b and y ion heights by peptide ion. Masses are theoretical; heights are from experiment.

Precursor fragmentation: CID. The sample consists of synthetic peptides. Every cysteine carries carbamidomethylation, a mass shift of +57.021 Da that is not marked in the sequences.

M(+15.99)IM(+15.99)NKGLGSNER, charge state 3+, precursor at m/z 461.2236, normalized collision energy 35
1. (261.127 7) (b2)
2. (281.633 11) (y5++)
3. (338.175 4) (y6++)
4. (354.164 7) (b6++)
5. (408.162 7) (b3)
6. (410.706 19) (b7++)
7. (418.204 37) (y3)
8. (430.733 15) (y8++)
9. (487.754 19) (y9++)
10. (505.237 15) (y4)
11. (539.755 19) (b10++)
12. (561.272 100) (y10++)
13. (562.258 85) (y5)
14. (604.276 4) (b11++)
15. (617.814 26) (y11++)
16. (675.342 4) (y6)
17. (707.321 19) (b6)
18. (732.363 7) (y7)
19. (820.406 7) (b7)

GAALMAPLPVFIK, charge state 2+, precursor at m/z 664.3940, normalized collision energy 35
1. (200.103 2) (b3)
2. (260.197 2) (y2)
3. (313.187 6) (b4)
4. (407.265 7) (y3)
5. (444.228 19) (b5)
6. (515.265 61) (b6)
7. (564.846 3) (y10++)
8. (600.365 2) (y11++)
9. (603.386 7) (y5)
10. (635.883 2) (y12++)
11. (725.401 6) (b8)
12. (813.523 100) (y7)
13. (884.560 49) (y8)
14. (921.523 9) (b10)
15. (1015.601 29) (y9)
16. (1068.591 2) (b11)
17. (1128.685 1) (y10)
18. (1181.675 6) (b12)

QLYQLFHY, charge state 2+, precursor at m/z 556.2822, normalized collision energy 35
1. (182.081 3) (y1)
2. (242.150 13) (b2)
3. (319.140 44) (y2)
4. (354.179 5) (y5++)
5. (405.213 17) (b3)
6. (435.711 29) (y6++)
7. (466.208 97) (y3)
8. (492.253 3) (y7++)
9. (533.272 8) (b4)
10. (579.293 100) (y4)
11. (646.356 4) (b5)
12. (707.351 33) (y5)
13. (793.424 3) (b6)
14. (870.414 41) (y6)
15. (930.483 1) (b7)

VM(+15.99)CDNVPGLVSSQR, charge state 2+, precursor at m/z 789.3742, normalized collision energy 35
1. (390.210 3) (y3)
2. (477.242 20) (y4)
3. (522.169 2) (b4)
4. (576.310 10) (y5)
5. (636.212 5) (b5)
6. (666.322 2) (y12++)
7. (689.394 1) (y6)
8. (735.280 48) (b6)
9. (739.840 1) (y13++)
10. (746.416 2) (y7)
11. (843.468 100) (y8)
12. (942.537 4) (y9)
13. (1002.438 6) (b9)
14. (1056.580 3) (y10)
15. (1101.507 15) (b10)
16. (1171.607 2) (y11)
17. (1188.539 2) (b11)
18. (1331.637 6) (y12)

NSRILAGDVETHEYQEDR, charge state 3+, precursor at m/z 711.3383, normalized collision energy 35
1. (290.146 20) (y2)
2. (292.679 1) (b5++)
3. (358.183 3) (b3)
4. (414.222 2) (b8++)
5. (419.188 5) (y3)
6. (463.756 4) (b9++)
7. (471.267 3) (b4)
8. (488.710 31) (y7++)
9. (528.278 7) (b10++)
10. (539.233 49) (y8++)
11. (547.247 13) (y4)
12. (578.801 4) (b11++)
13. (584.352 9) (b5)
14. (603.755 4) (y9++)
15. (647.331 25) (b12++)
16. (653.289 75) (y10++)
17. (655.389 9) (b6)
18. (739.313 5) (y12++)
19. (774.832 6) (y13++)
20. (793.384 15) (b14++)
21. (827.437 100) (b8)
22. (831.374 5) (y14++)
23. (839.353 56) (y6)
24. (857.413 15) (b15++)
25. (887.916 4) (y15++)
26. (921.935 44) (b16++)
27. (926.505 15) (b9)
28. (976.412 27) (y7)
29. (979.448 41) (b17++)
30. (1055.548 38) (b10)
31. (1077.460 15) (y8)
32. (1156.596 19) (b11)
33. (1206.502 5) (y9)
34. (1293.655 2) (b12)
35. (1422.697 2) (b13)

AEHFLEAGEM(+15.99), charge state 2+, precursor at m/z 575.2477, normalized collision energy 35
1. (166.053 14) (y1)
2. (295.096 8) (y2)
3. (338.146 9) (b3)
4. (352.117 35) (y3)
5. (423.154 71) (y4)
6. (475.208 1) (y8++)
7. (485.214 12) (b4)
8. (492.725 7) (b9++)
9. (552.197 31) (y5)
10. (598.298 40) (b5)
11. (665.281 7) (y6)
12. (727.341 89) (b6)
13. (798.378 78) (b7)
14. (812.349 8) (y7)
15. (855.400 21) (b8)
16. (949.408 2) (y8)
17. (984.442 100) (b9)

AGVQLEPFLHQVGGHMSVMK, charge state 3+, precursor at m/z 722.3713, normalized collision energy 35
1. (228.134 4) (b3)
2. (356.193 4) (b4)
3. (464.254 2) (y4)
4. (469.277 7) (b5)
5. (595.294 2) (y5)
6. (598.320 12) (b6)
7. (605.795 4) (y11++)
8. (610.825 1) (b11++)
9. (660.359 5) (b12++)
10. (662.337 2) (y12++)
11. (688.870 2) (b13++)
12. (695.372 2) (b7)
13. (735.871 2) (y13++)
14. (784.397 100) (y14++)
15. (785.910 24) (b15++)
16. (789.375 1) (y7)
17. (842.441 2) (b8)
18. (846.396 10) (y8)
19. (848.919 59) (y15++)
20. (851.430 2) (b16++)
21. (905.461 89) (y16++)
22. (944.480 1) (b18++)
23. (945.464 6) (y9)
24. (955.525 1) (b9)
25. (969.490 32) (y17++)
26. (1010.001 4) (b19++)
27. (1019.024 2) (y18++)
28. (1047.535 1) (y19++)
29. (1073.523 1) (y10)

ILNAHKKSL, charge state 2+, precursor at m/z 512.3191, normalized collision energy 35
1. (219.134 13) (y2)
2. (227.175 13) (b2)
3. (306.695 3) (y5++)
4. (341.218 11) (b3)
5. (342.214 4) (y6++)
6. (347.229 16) (y3)
7. (399.235 74) (y7++)
8. (403.256 69) (b7++)
9. (412.255 7) (b4)
10. (446.772 57) (b8++)
11. (455.777 100) (y8++)
12. (475.324 17) (y4)
13. (549.314 13) (b5)
14. (612.383 22) (y5)
15. (677.409 22) (b6)
16. (683.420 13) (y6)
17. (797.463 32) (y7)
18. (805.504 18) (b7)
19. (910.547 4) (y8)

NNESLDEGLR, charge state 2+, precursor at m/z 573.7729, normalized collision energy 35
1. (175.119 6) (y1)
2. (229.093 15) (b2)
3. (288.203 2) (y2)
4. (345.224 12) (y3)
5. (358.136 21) (b3)
6. (395.209 5) (y7++)
7. (445.168 6) (b4)
8. (474.267 12) (y4)
9. (516.751 7) (y9++)
10. (558.252 17) (b5)
11. (589.294 28) (y5)
12. (673.279 5) (b6)
13. (702.378 19) (y6)
14. (789.410 100) (y7)
15. (802.321 3) (b7)
16. (859.343 1) (b8)
17. (918.453 31) (y8)
18. (972.427 9) (b9)

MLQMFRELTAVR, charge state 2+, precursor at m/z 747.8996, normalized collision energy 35
1. (245.132 12) (b2)
2. (274.187 8) (y2)
3. (345.224 16) (y3)
4. (373.190 28) (b3)
5. (404.204 4) (b6++)
6. (446.272 22) (y4)
7. (468.725 8) (b7++)
8. (496.288 6) (y8++)
9. (504.231 14) (b4)
10. (525.267 6) (b8++)
11. (559.356 74) (y5)
12. (561.808 14) (y9++)
13. (575.791 14) (b9++)
14. (611.310 26) (b10++)
15. (625.837 14) (y10++)
16. (651.299 16) (b5)
17. (660.844 32) (b11++)
18. (682.379 18) (y11++)
19. (688.399 60) (y6)
20. (807.400 24) (b6)
21. (844.500 4) (y7)
22. (936.443 56) (b7)
23. (991.568 10) (y8)
24. (1049.527 24) (b8)
25. (1122.609 10) (y9)
26. (1150.575 24) (b9)
27. (1221.612 48) (b10)
28. (1250.667 6) (y10)
29. (1320.680 100) (b11)

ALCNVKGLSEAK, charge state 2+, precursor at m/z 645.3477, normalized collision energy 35
1. (218.150 19) (y2)
2. (345.159 8) (b3)
3. (347.193 2) (y3)
4. (416.250 2) (y8++)
5. (434.225 19) (y4)
6. (459.202 6) (b4)
7. (473.272 2) (y9++)
8. (536.776 18) (b10++)
9. (547.309 6) (y5)
10. (553.287 100) (y10++)
11. (558.270 24) (b5)
12. (572.295 5) (b11++)
13. (604.330 57) (y6)
14. (609.829 24) (y11++)
15. (686.365 4) (b6)
16. (732.425 53) (y7)
17. (743.387 4) (b7)
18. (831.493 16) (y8)
19. (856.471 31) (b8)
20. (943.503 5) (b9)
21. (945.536 28) (y9)
22. (1072.546 29) (b10)
23. (1105.567 19) (y10)
24. (1143.583 11) (b11)

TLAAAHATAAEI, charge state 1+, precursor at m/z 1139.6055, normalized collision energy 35
1. (428.250 2) (b5)
2. (565.309 10) (b6)
3. (636.346 16) (b7)
4. (712.362 8) (y7)
5. (737.394 17) (b8)
6. (783.400 4) (y8)
7. (808.431 28) (b9)
8. (854.437 5) (y9)
9. (879.468 40) (b10)
10. (925.474 6) (y10)
11. (1008.511 100) (b11)
12. (1038.558 2) (y11)

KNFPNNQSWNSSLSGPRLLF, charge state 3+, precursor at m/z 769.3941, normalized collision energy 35
1. (279.170 3) (y2)
2. (390.214 14) (b3)
3. (392.254 2) (y3)
4. (395.235 3) (y7++)
5. (422.209 2) (b7++)
6. (451.777 3) (y8++)
7. (465.725 2) (b8++)
8. (495.293 3) (y9++)
9. (538.809 3) (y10++)
10. (548.355 4) (y4)
11. (558.765 4) (b9++)
12. (595.830 5) (y11++)
13. (601.309 2) (b5)
14. (615.786 14) (b10++)
15. (645.408 31) (y5)
16. (659.302 20) (b11++)
17. (688.870 11) (y12++)
18. (702.430 79) (y6)
19. (715.352 43) (b6)
20. (732.386 13) (y13++)
21. (759.360 33) (b13++)
22. (789.462 96) (y7)
23. (796.415 4) (y14++)
24. (802.876 42) (b14++)
25. (831.387 18) (b15++)
26. (843.411 9) (b7)
27. (853.436 2) (y15++)
28. (879.913 1) (b16++)
29. (902.546 21) (y8)
30. (910.458 4) (y16++)
31. (930.443 7) (b8)
32. (957.964 18) (b17++)
33. (958.984 38) (y17++)
34. (989.578 15) (y9)
35. (1014.506 59) (b18++)
36. (1032.519 8) (y18++)
37. (1071.048 100) (b19++)
38. (1076.610 14) (y10)
39. (1089.540 7) (y19++)
40. (1116.522 7) (b9)
41. (1190.653 8) (y11)
42. (1230.565 2) (b10)
43. (1376.732 1) (y12)
44. (1404.629 1) (b12)
45. (1463.764 2) (y13)